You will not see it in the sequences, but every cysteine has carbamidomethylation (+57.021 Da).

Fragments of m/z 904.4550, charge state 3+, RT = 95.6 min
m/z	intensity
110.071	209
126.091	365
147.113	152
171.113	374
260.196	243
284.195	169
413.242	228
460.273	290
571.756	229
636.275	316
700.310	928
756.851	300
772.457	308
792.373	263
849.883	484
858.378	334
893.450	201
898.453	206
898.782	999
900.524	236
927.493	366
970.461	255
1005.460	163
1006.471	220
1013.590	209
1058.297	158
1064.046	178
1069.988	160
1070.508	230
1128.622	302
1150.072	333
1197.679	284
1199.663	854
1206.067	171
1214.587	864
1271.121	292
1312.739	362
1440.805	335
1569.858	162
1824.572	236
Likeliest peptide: [+42.0106]-KLEGDASDFHEQIADLQAQIAELK
Match confidence: very strong, 99%
Runners-up: none
PTMs: acetylation on the N-terminus
Chemical formula: C118H187N31O42
Calculated mass: 2710.3450 Da
Precursor mass error: -0.7 ppm
Protein: Myosin-11 (MYH11, P35749)
Location: 1059-1082
Species: Homo sapiens
Observed mass: 2710.343 Da
Ion assignments:
110.071,Imm-H
147.113,y1
171.113,b1
260.196,y2
284.195,b2
413.242,b3
460.273,y4
571.756,b10^2+
636.275,b11^2+
700.310,b12^2+
756.851,b13^2+
772.457,y7
792.373,b14^2+
849.883,b15^2+
858.378,b8
898.453,parent-H2O^3+
898.782,parent-NH3^3+
900.524,y8
927.493,y16^2+
970.461,b17^2+
1005.460,b9
1013.590,y9
1064.046,y19^2+
1069.988,b19^2+
1128.622,y10
1150.072,y21^2+
1199.663,y11
1206.067,y22-NH3^2+
1214.587,y22^2+
1271.121,y23^2+
1312.739,y12
1440.805,y13
1569.858,y14

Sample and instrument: The sample was obtained from Homo sapiens. The digesting enzyme was trypsin. Fragmented using HCD.